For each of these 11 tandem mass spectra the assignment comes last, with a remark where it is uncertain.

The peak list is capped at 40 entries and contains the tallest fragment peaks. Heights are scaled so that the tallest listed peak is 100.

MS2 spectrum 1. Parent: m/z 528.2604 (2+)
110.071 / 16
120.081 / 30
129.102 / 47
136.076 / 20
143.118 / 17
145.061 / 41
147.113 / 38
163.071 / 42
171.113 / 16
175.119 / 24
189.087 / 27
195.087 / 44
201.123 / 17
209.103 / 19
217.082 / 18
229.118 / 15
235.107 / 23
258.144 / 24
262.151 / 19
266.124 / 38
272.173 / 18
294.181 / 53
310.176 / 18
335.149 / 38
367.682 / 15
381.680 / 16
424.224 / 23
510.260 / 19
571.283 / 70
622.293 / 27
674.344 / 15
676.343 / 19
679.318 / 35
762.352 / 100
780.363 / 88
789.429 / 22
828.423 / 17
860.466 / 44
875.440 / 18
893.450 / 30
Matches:
- AHGQDLGTLGS, probability 99%
Formula: C43H70N14O17; Intensity explained: 50%; Bond coverage: 6 of 10; Protein match: Collagen alpha-3(IV) chain (COL4A3, Q01955); Organism: Homo sapiens; Precursor neutral mass: 1054.506 Da; Order not fixed by the main ion series: A1-H2, Q4-L6, G10-S11
Marked peaks:
* 163.071 = y2
* 209.103 = b2
* 266.124 = b3
* 622.293 = b6
* 679.318 = b7
* 780.363 = b8
* 893.450 = b9
* 145.061 = y2-H2O
* 258.144 = y3-H2O
* 762.352 = b8-H2O
* 381.680 = b8-H2O++
* 875.440 = b9-H2O
* 143.118 = internal LG-CO
* 171.113 = internal LG
* 195.087 = internal HG
* 201.123 = internal DL-CO
* 229.118 = internal DL
* 110.071 = imm. H

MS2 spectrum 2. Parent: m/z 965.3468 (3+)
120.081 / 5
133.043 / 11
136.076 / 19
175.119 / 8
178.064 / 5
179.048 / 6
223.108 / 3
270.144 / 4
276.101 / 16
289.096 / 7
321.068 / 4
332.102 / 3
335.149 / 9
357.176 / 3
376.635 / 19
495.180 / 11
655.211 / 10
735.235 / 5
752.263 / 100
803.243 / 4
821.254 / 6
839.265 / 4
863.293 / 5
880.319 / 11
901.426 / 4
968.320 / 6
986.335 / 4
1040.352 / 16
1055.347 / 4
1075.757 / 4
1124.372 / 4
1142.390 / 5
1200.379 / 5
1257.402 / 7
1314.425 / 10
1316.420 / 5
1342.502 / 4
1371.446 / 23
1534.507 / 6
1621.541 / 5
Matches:
- TGS(fo)C(cam)C(cam)GSTFSSLSYGGGC(cam)C(cam)QPC(cam)C(cam)C(cam)R, probability 25%
- TGSC(cam)C(cam)GS(fo)TFSSLSYGGGC(cam)C(cam)QPC(cam)C(cam)C(cam)R, probability 25%
- T(fo)GSC(cam)C(cam)GSTFSSLSYGGGC(cam)C(cam)QPC(cam)C(cam)C(cam)R, probability 15%
- TGSC(cam)C(cam)GST(fo)FSSLSYGGGC(cam)C(cam)QPC(cam)C(cam)C(cam)R, probability 15%
- something unlisted, probability 20%
Precursor neutral mass: 2893.019 Da
Marked peaks (top candidate):
* 175.119 = y1
* 335.149 = y2
* 495.180 = y3
* 655.211 = y4
* 752.263 = y5
* 376.635 = y5++
* 880.319 = y6
* 1040.352 = y7
* 1200.379 = y8
* 1257.402 = y9
* 1314.425 = y10
* 1371.446 = y11
* 1534.507 = y12
* 1621.541 = y13
* 839.265 = b8
* 986.335 = b9
* 735.235 = y5-NH3
* 863.293 = y6-NH3
* 821.254 = b8-H2O
* 968.320 = b9-H2O
* 1055.347 = b10-H2O
* 1142.390 = b11-H2O
* 1342.502 = b13-H2O
* 289.096 = internal C(cam)Q
* 321.068 = internal C(cam)C(cam)
* 332.102 = internal GGGC(cam)
* 120.081 = imm. F
* 133.043 = imm. C(cam)
* 136.076 = imm. Y

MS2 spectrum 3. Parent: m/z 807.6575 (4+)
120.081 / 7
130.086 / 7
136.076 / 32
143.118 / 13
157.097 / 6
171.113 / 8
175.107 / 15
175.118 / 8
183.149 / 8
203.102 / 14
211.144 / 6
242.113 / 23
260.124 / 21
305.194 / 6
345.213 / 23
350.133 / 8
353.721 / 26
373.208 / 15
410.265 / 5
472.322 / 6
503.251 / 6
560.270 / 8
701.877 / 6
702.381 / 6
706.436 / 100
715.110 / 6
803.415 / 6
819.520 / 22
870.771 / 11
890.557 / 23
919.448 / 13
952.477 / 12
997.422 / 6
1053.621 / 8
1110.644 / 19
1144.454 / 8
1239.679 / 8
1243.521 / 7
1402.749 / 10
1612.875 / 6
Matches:
- TTGIVM(ox)DS(fo)GDGVTHTVPIYEGYALPHAILR, probability 15%
- TTGIVM(ox)DSGDGVTHT(fo)VPIYEGYALPHAILR, probability 10%
- TTGIVM(ox)DSGDGVT(fo)HTVPIYEGYALPHAILR, probability 10%
- something unlisted, probability 65%
Precursor neutral mass: 3226.601 Da
Marked peaks (top candidate):
* 175.118 = y1
* 472.322 = y4
* 305.194 = y5++
* 706.436 = y6
* 353.721 = y6++
* 819.520 = y7
* 410.265 = y7++
* 890.557 = y8
* 1053.621 = y9
* 1110.644 = y10
* 1239.679 = y11
* 1402.749 = y12
* 701.877 = y12++
* 1612.875 = y14
* 952.477 = y26+++
* 203.102 = b2
* 260.124 = b3
* 373.208 = b4
* 345.213 = y6-NH3++
* 242.113 = b3-H2O
* 175.107 = a2
* 143.118 = internal GI-CO
* 157.097 = internal GV
* 171.113 = internal GI
* 183.149 = internal PI-CO
* 211.144 = internal PI
* 350.133 = internal YEG
* 503.251 = internal PIYE
* 560.270 = internal PIYEG
* 136.076 = imm. Y
* 702.381 = y12++ M+1

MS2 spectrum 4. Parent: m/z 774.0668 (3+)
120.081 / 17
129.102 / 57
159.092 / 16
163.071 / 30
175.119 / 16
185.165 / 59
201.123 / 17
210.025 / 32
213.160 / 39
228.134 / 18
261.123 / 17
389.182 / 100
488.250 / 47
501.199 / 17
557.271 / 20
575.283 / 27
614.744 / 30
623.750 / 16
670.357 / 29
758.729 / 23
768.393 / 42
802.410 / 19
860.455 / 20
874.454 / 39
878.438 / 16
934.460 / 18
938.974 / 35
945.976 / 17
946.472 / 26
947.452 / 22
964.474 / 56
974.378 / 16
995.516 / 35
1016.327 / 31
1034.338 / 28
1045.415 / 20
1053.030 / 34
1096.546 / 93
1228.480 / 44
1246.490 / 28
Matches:
- KSDLEANVEALVEES(fo)SFLRR, probability 15%
- KSDLEANVEALVEESS(fo)FLRR, probability 15%
- something unlisted, probability 70%
Precursor neutral mass: 2319.179 Da
Marked peaks (top candidate):
* 175.119 = y1
* 874.454 = y15++
* 938.974 = y16++
* 995.516 = y17++
* 1053.030 = y18++
* 1096.546 = y19++
* 768.393 = p-NH3+++
* 120.081 = imm. F

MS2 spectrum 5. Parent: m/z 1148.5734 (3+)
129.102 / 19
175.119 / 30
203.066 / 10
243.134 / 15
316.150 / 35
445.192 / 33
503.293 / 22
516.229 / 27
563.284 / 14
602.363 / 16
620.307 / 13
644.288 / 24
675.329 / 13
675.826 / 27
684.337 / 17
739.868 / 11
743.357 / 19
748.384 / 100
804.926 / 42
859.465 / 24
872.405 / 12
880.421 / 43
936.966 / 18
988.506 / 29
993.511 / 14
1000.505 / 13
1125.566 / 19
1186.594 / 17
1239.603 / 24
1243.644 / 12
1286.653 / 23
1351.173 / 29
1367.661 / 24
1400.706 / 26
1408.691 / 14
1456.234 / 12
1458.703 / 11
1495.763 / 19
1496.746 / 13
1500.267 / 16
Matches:
- SDLEAQVESLKEELLC(triox)LKQNHEQEVNTLR, probability 90%
Formula: C143H239N41O55S; Intensity explained: 92%; Bond coverage: 21 of 28; Protein match: Keratin, type I cuticular Ha3-I (KRT33A, O76009); Organism: Homo sapiens; Precursor neutral mass: 3442.698 Da; Order not fixed by the main ion series: S1-D2, S9-L10, K11-E13, Q23-E24, N26-L28
Marked peaks:
* 175.119 = y1
* 503.293 = y4
* 602.363 = y5
* 859.465 = y7
* 988.506 = y8
* 1125.566 = y9
* 563.284 = y9++
* 1239.603 = y10
* 620.307 = y10++
* 1367.661 = y11
* 684.337 = y11++
* 1495.763 = y12
* 748.384 = y12++
* 804.926 = y13++
* 880.421 = y14++
* 936.966 = y15++
* 993.511 = y16++
* 1186.594 = y19++
* 1286.653 = y21++
* 1351.173 = y22++
* 1400.706 = y23++
* 1500.267 = y25++
* 203.066 = b2
* 316.150 = b3
* 445.192 = b4
* 516.229 = b5
* 644.288 = b6
* 743.357 = b7
* 872.405 = b8
* 1458.703 = b13
* 675.329 = y11-H2O++
* 675.826 = y11-NH3++
* 739.868 = y12-NH3++
* 1456.234 = y24-NH3++
* 243.134 = internal LE

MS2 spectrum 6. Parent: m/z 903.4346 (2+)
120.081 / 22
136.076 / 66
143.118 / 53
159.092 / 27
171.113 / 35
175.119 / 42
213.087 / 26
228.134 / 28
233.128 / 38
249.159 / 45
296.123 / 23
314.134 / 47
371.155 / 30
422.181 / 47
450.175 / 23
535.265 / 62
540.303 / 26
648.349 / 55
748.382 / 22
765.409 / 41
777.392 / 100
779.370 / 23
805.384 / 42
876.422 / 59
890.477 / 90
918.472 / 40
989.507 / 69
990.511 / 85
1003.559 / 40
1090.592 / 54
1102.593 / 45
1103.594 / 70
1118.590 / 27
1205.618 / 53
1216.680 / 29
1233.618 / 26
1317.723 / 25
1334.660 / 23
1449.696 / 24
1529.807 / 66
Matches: no confident match
Precursor neutral mass: 1804.855 Da

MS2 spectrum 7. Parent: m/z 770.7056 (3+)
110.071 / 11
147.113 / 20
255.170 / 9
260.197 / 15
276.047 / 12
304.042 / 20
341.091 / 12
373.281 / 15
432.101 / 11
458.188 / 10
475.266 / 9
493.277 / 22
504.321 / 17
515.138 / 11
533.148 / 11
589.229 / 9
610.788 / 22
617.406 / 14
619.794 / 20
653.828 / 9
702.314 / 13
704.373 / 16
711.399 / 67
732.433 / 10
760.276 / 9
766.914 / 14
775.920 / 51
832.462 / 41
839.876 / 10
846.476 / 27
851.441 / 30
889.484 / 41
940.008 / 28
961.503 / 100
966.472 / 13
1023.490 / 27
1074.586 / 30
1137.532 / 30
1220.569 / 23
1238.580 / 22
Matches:
- C(cam)C(cam)Q(-nh3)TNIEPIFEGYISALRR, probability 40%
- something unlisted, probability 60%
Precursor neutral mass: 2309.095 Da
Marked peaks:
* 711.399 = y12++
* 775.920 = y13++
* 832.462 = y14++
* 889.484 = y15++
* 940.008 = y16++
* 432.101 = b3
* 533.148 = b4
* 760.276 = b6
* 766.914 = y13-H2O++
* 515.138 = b4-H2O

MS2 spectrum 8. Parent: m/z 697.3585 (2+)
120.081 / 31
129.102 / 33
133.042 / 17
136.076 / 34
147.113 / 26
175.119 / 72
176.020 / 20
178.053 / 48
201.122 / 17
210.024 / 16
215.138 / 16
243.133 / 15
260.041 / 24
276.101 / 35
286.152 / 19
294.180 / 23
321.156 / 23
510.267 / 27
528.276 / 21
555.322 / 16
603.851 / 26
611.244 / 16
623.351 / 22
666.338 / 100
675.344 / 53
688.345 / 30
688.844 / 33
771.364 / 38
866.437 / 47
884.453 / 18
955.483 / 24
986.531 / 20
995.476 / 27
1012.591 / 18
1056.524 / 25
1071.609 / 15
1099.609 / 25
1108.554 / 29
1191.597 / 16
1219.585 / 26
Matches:
- T(fo)RLENEIATYR, probability 65%
- (fo)-TRLENEIATYR, probability 25%
- something unlisted, probability 10%
Protein match: Keratin, type I cuticular Ha8 (KRT38, O76015); Organism: Homo sapiens; Precursor neutral mass: 1392.702 Da
Marked peaks (top candidate):
* 175.119 = y1
* 510.267 = y4
* 623.351 = y5
* 866.437 = y7
* 995.476 = y8
* 1108.554 = y9
* 286.152 = b2
* 528.276 = b4
* 771.364 = b6
* 884.453 = b7
* 955.483 = b8
* 1056.524 = b9
* 1219.585 = b10
* 321.156 = y2-NH3
* 1191.597 = a10
* 688.345 = p-H2O++
* 688.844 = p-NH3++
* 215.138 = internal LE-CO
* 243.133 = internal LE
* 136.076 = imm. Y

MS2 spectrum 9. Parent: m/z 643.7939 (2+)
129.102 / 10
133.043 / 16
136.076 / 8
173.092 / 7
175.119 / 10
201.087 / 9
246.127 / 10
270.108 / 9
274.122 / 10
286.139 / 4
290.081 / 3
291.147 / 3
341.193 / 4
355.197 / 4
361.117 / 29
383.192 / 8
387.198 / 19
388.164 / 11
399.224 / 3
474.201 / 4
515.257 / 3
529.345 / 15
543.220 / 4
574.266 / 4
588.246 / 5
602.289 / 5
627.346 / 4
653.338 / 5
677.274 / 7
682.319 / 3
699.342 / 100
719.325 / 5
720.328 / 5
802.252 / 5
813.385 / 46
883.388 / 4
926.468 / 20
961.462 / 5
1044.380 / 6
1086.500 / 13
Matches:
- AEC(cam)LNPSQPS(fo)R, probability 85%
- something unlisted, probability 15%
Formula: C51H83N17O20S; Intensity explained: 73%; Bond coverage: 8 of 10; Protein match: Nidogen-1 (NID1, P14543); Organism: Homo sapiens; Precursor neutral mass: 1285.573 Da; Order not fixed by the main ion series: A1-E2, P9-S10
Marked peaks:
* 175.119 = y1
* 387.198 = y3
* 515.257 = y4
* 602.289 = y5
* 699.342 = y6
* 813.385 = y7
* 926.468 = y8
* 1086.500 = y9
* 201.087 = b2
* 361.117 = b3
* 474.201 = b4
* 588.246 = b5
* 682.319 = y6-NH3
* 173.092 = a2
* 246.127 = internal C(cam)L-CO
* 274.122 = internal C(cam)L
* 290.081 = internal EC(cam)
* 388.164 = internal C(cam)LN
* 133.043 = imm. C(cam)

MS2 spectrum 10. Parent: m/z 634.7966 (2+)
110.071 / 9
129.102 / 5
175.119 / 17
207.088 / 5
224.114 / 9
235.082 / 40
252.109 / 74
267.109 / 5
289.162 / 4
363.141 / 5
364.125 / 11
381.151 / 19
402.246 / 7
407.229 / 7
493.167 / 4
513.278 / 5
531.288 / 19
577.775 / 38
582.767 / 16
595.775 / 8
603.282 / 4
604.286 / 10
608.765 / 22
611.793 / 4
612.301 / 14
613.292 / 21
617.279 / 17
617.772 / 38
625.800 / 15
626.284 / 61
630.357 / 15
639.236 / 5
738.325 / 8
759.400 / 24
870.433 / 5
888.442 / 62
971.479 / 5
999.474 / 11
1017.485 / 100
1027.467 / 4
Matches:
- NHEEEVNT(fo)LR, probability 85%
- something unlisted, probability 15%
Formula: C51H81N17O21; Intensity explained: 71%; Bond coverage: 7 of 9; Protein match: Keratin, type I cuticular Ha4 (KRT34, O76011); Organism: Homo sapiens; Precursor neutral mass: 1267.579 Da; Order not fixed by the main ion series: N7-L9
Marked peaks:
* 175.119 = y1
* 531.288 = y4
* 630.357 = y5
* 759.400 = y6
* 888.442 = y7
* 1017.485 = y8
* 577.775 = y9++
* 252.109 = b2
* 381.151 = b3
* 639.236 = b5
* 513.278 = y4-H2O
* 870.433 = y7-H2O
* 999.474 = y8-H2O
* 235.082 = b2-NH3
* 363.141 = b3-H2O
* 364.125 = b3-NH3
* 493.167 = b4-NH3
* 224.114 = a2
* 626.284 = p-NH3++
* 267.109 = internal HE
* 110.071 = imm. H

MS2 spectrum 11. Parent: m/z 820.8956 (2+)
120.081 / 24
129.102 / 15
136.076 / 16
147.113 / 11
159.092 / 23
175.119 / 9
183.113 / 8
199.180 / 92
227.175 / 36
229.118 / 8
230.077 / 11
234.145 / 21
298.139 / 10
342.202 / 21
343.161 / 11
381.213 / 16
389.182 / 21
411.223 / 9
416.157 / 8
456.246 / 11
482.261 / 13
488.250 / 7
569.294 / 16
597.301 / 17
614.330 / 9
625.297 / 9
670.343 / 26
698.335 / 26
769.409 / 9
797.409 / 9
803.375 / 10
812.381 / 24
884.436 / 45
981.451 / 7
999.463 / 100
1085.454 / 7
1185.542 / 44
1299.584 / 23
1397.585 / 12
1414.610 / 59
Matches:
- LLDNWDS(fo)VTSTFSK, probability 65%
- LLDNWDSVT(fo)STFSK, probability 25%
Protein match: Apolipoprotein A-I (APOA1, P02647); Organism: Homo sapiens; Precursor neutral mass: 1639.777 Da
Marked peaks (top candidate):
* 147.113 = y1
* 234.145 = y2
* 381.213 = y3
* 482.261 = y4
* 569.294 = y5
* 670.343 = y6
* 769.409 = y7
* 884.436 = y8
* 999.463 = y9
* 1185.542 = y10
* 1299.584 = y11
* 1414.610 = y12
* 227.175 = b2
* 342.202 = b3
* 456.246 = b4
* 129.102 = y1-H2O
* 981.451 = y9-H2O
* 1397.585 = y12-NH3
* 625.297 = b5-NH3
* 199.180 = a2
* 812.381 = p-NH3++
* 229.118 = internal LD
* 230.077 = internal DN
* 343.161 = internal LDN
* 416.157 = internal DNW
* 120.081 = imm. F
* 159.092 = imm. W

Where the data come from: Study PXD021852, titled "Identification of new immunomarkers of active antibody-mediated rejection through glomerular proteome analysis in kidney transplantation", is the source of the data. The biological source of the sample is Homo sapiens. The peptides come from proteins digested with trypsin. MS/MS acquired on Orbitrap Fusion Lumos.